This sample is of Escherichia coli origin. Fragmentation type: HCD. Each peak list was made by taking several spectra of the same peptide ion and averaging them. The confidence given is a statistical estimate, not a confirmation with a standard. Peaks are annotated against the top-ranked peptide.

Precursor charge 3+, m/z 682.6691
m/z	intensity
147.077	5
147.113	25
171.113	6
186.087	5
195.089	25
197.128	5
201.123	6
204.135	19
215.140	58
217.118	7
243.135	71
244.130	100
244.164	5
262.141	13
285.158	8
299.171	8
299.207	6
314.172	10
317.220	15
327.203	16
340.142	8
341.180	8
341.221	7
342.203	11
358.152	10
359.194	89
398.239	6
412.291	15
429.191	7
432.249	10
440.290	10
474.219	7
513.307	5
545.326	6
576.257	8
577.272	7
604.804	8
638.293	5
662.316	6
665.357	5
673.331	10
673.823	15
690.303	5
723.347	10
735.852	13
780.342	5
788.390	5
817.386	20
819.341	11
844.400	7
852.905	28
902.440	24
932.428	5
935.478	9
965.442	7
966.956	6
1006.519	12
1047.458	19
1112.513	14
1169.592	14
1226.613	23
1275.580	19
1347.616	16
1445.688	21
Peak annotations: {"y1 +K": 147.113, "y2 +D": 262.141, "y3 +P": 359.194, "y4 +D": 474.219, "y10^2+": 604.804, "y11^2+ +D": 662.316, "y12^2+ +F": 735.852, "y13^2+ +Y": 817.386, "y14^2+ +A": 852.905, "y15^2+ +V": 902.440, "y16^2+ +E": 966.956, "b2 +LE": 243.135, "b3 +V": 342.203, "b14^2+": 844.400, "y2-18": 244.130, "y3-18": 341.180, "a2": 215.140, "int VA": 171.113, "int AEL": 314.172}
Best match: LEVAYFDQHRAELDPDK - very high, 99%
Chemical formula: C91H136N24O30 | Calculated monoisotopic mass: 2044.9854 Da | Order not shown by the fragments: Q8-L13